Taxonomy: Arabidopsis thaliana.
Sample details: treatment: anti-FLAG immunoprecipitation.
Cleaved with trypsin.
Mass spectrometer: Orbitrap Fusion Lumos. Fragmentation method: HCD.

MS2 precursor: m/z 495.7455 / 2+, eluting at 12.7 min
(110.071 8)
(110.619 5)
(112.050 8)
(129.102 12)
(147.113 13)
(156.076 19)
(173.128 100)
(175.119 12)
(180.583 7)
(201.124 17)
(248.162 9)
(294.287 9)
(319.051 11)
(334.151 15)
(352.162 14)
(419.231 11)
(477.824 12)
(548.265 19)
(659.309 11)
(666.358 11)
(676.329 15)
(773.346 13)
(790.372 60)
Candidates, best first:
  SLNQEGNTK (0.99)
Modifications: none
Bond coverage: 6 of 8
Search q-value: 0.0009
Interpreted peaks: 147.11 -> y_1+ | 248.16 -> y_2+ | 419.23 -> y_4+ | 548.27 -> y_5+ | 676.33 -> y_6+ | 790.37 -> y_7+ | 201.12 -> b_2+ | 129.10 -> y_1-H2O+ | 659.31 -> y_6-NH3+ | 773.35 -> y_7-NH3+ | 173.13 -> a_2+